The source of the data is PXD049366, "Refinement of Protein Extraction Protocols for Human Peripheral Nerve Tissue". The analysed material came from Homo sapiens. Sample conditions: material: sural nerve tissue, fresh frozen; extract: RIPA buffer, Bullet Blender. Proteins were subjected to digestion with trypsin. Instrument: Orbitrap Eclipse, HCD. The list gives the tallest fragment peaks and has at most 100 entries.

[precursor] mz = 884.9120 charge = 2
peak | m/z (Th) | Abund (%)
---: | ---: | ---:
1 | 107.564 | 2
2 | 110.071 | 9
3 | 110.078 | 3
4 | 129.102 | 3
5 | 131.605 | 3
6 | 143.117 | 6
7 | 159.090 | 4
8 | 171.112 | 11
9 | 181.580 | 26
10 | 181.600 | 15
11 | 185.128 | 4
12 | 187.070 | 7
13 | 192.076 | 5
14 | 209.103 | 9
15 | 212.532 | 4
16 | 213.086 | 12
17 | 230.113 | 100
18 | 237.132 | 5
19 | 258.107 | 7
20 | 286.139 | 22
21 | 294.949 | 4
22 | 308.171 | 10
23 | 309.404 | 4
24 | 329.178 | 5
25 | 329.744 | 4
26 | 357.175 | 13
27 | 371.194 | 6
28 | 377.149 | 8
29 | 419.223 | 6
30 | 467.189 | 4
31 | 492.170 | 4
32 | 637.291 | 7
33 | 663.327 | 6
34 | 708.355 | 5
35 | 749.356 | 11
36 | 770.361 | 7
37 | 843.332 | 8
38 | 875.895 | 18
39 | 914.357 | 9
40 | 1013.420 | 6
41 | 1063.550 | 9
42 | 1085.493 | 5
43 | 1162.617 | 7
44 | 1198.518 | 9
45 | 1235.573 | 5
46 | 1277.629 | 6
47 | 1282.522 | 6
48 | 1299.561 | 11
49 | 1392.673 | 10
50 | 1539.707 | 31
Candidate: VADALTNAVAHVDDM[+15.9949]PN, confident, 99%
Matched intensity: 76%
Cleavages seen: 13 of 16
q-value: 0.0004
Source protein: Hemoglobin subunit alpha (HBA1, P69905)
Protein positions: 63-79
Neutral mass: 1767.809 Da
Stretches of unproven order: V1-A2, N7-A8, P16-N17
Matched peaks: 110.071 is imm(H), 143.117 is a2, 171.112 is b2, 185.128 is internal-AL, 187.070 is internal-AD, 209.103 is internal-AH, 213.086 is y2-NH3, 230.113 is y2, 237.132 is internal-HV, 258.107 is internal-ADA, 286.139 is b3, 308.171 is internal-VAH, 329.178 is a4, 357.175 is b4, 371.194 is internal-ADAL, 377.149 is y3, 467.189 is internal-HVDD, 492.170 is y4, 770.361 is b15 2+, 843.332 is y7, 875.895 is parent-H2O 2+, 914.357 is y8, 1013.420 is y9, 1063.550 is b11, 1162.617 is b12, 1198.518 is y11, 1277.629 is b13, 1282.522 is y12-NH3, 1299.561 is y12, 1392.673 is b14, 1539.707 is b15